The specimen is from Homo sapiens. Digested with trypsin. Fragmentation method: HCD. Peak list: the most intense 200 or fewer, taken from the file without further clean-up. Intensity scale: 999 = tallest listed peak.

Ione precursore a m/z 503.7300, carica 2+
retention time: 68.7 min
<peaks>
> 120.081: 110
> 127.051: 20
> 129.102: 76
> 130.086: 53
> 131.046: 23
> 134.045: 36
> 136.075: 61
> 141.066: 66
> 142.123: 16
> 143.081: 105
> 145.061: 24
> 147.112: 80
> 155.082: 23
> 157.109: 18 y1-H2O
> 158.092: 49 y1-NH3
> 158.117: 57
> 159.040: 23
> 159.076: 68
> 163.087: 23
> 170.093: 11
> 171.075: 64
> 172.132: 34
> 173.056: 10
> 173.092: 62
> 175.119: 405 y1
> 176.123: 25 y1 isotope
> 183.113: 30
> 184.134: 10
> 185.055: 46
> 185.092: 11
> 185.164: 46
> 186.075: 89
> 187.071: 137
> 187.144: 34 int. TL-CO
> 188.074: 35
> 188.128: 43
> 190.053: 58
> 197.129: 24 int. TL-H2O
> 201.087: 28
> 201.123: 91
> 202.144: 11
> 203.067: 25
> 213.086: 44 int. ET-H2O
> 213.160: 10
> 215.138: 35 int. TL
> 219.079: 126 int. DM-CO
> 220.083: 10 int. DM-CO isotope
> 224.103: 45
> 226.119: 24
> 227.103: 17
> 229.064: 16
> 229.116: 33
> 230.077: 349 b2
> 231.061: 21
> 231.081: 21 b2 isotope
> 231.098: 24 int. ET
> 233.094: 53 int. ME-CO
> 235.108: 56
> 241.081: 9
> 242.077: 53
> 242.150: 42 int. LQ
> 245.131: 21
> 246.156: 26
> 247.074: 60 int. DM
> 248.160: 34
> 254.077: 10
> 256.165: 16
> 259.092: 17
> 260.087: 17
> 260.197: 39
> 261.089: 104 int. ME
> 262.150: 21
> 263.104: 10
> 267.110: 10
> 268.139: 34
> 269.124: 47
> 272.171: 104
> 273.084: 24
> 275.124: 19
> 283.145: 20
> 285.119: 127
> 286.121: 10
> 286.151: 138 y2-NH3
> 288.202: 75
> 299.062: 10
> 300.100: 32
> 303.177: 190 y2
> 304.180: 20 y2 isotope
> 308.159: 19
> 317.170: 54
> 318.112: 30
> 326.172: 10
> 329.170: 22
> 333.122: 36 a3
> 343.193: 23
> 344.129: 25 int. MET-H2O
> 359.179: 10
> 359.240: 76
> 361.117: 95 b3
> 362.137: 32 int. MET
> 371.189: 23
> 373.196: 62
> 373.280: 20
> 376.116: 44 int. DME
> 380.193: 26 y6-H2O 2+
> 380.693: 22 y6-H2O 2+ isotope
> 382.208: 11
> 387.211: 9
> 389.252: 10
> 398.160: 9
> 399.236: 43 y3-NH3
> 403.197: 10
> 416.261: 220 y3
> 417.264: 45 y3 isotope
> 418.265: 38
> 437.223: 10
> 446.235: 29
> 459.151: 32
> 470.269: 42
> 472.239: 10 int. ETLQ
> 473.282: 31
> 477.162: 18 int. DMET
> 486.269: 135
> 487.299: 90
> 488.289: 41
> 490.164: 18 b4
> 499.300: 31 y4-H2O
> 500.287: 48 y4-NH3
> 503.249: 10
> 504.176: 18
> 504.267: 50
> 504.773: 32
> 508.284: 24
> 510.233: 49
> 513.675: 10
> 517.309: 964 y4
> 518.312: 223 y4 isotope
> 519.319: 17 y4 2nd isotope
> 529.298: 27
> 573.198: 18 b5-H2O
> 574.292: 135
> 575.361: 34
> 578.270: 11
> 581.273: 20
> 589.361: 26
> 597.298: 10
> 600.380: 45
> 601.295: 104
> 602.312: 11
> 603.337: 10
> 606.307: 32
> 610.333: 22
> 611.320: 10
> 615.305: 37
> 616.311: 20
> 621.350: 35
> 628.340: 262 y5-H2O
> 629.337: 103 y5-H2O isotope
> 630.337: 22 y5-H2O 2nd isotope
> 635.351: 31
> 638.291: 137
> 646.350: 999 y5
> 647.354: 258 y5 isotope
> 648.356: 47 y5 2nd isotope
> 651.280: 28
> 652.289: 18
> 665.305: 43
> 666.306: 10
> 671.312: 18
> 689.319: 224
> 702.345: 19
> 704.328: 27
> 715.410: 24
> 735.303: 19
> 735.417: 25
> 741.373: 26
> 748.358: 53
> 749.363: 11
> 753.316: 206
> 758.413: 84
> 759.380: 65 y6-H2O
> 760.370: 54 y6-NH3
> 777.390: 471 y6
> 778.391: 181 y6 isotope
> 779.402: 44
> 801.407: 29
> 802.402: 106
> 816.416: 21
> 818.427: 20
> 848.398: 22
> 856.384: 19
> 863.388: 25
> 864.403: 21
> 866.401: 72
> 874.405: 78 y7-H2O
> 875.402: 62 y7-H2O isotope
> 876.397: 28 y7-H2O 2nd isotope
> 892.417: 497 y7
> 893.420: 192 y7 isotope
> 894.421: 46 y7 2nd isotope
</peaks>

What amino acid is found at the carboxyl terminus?
R, that is, arginine.

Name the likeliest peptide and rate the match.
[+43.0058]-ADMETLQR
Estimated probability: 0.99
Alternative assignments: -

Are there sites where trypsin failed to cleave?
Missed sites: 0.

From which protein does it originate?
Threonine--tRNA ligase 1, cytoplasmic (TARS1, P26639), residues 289 to 296.